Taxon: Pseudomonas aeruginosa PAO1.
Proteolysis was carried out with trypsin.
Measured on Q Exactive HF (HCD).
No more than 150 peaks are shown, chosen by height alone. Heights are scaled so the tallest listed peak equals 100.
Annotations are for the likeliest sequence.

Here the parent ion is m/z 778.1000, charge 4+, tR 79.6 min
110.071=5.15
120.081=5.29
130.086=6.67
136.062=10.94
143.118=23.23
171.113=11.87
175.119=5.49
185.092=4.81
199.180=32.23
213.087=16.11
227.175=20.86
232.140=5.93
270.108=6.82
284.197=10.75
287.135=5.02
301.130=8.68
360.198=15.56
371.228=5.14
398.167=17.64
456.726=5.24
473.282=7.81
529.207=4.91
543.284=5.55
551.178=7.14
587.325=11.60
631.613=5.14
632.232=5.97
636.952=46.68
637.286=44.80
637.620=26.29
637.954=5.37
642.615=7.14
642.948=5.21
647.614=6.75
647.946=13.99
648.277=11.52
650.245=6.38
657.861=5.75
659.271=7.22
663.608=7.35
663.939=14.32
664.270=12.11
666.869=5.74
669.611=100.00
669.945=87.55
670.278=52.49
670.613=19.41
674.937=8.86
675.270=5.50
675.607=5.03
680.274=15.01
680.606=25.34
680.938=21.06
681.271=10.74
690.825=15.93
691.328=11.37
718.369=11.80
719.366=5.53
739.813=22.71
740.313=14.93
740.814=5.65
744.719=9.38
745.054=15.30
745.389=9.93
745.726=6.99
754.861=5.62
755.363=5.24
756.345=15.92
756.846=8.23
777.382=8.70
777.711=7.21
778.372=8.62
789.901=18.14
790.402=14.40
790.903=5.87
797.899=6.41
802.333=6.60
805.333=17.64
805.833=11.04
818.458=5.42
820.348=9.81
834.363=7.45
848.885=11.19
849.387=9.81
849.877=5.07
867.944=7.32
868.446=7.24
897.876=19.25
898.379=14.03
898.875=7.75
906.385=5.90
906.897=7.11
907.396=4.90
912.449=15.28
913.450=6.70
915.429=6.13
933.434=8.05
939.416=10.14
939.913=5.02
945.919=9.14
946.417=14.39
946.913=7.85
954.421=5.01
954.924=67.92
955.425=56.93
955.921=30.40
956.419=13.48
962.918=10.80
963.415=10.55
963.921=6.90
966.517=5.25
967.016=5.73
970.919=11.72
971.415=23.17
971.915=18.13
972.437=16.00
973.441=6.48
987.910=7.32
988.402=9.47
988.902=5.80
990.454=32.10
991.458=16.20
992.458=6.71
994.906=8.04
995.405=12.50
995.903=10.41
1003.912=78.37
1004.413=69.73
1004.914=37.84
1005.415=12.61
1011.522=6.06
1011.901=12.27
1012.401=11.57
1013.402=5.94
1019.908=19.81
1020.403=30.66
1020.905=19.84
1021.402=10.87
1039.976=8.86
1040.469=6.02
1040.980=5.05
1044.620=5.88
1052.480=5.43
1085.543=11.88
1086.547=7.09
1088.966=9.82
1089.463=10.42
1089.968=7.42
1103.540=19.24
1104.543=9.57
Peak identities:
ion	m/z
H immonium	110.071
a_2	143.118
b_2	171.113
y_1	175.119
int PD-CO	185.092
int LI-CO	199.180
int PD	213.087
int LI	227.175
y_2	232.140
int PDG	270.108
b_3	284.197
y_4	360.198
b_4	371.228
int PDGQ	398.167
y_9 2+	456.726
y_5	473.282
int PDGQM	529.207
y_6	587.325
y_19 3+	669.611
y_19 3+ M+1	669.945
y_19 3+ M+2	670.278
y_19 3+ M+3	670.613
y_14-H3PO4 2+	690.825
y_14-H3PO4 2+ M+1	691.328
y_7	718.369
y_7 M+1	719.366
y_14 2+	739.813
y_14 2+ M+1	740.313
y_14 2+ M+2	740.814
y_15-H3PO4 2+	756.345
y_15-H3PO4 2+ M+1	756.846
y_15 2+	805.333
y_15 2+ M+1	805.833
b_9	834.363
y_17-H3PO4 2+	848.885
y_17-H3PO4 2+ M+1	849.387
y_17 2+	897.876
y_17 2+ M+1	898.379
y_17 2+ M+2	898.875
y_9	912.449
y_9 M+1	913.450
b_10-H2O	915.429
b_10	933.434
y_19-H3PO4 2+	954.924
y_19-H3PO4 2+ M+1	955.425
y_19-H3PO4 2+ M+2	955.921
y_19-H3PO4 2+ M+3	956.419
b_11-H2O	972.437
b_11-H2O M+1	973.441
b_11	990.454
b_11 M+1	991.458
b_11 M+2	992.458
y_19-H2O 2+	994.906
y_19-NH3 2+	995.405
y_19-NH3 2+ M+1	995.903
y_19 2+	1003.912
y_19 2+ M+1	1004.413
y_19 2+ M+2	1004.914
y_19 2+ M+3	1005.415
y_10	1011.522
y_21-H3PO4 2+	1039.976
y_21-H3PO4 2+ M+1	1040.469
y_21-H3PO4 2+ M+2	1040.980
y_21 2+	1088.966
y_21 2+ M+1	1089.463
y_21 2+ M+2	1089.968
b_12	1103.540
b_12 M+1	1104.543
First choice: GLISGSGM[Oxidation]DVGLPDGQMGNS[Phospho]EVGHMNLGAGR 0.99
Mods: oxidation on M8 and phosphorylation on S20
Mass error: +7.9 ppm
Backbone bonds with an ion: 18 of 30
Protein: 2,3-bisphosphoglycerate-independent phosphoglycerate mutase (gpmI, Q9HU53)
Species: Pseudomonas aeruginosa
Stretches of unproven order: G1-L2, G5-D9, P13-D14, G15-Q16, G18-E21, G23-H24, G28-A29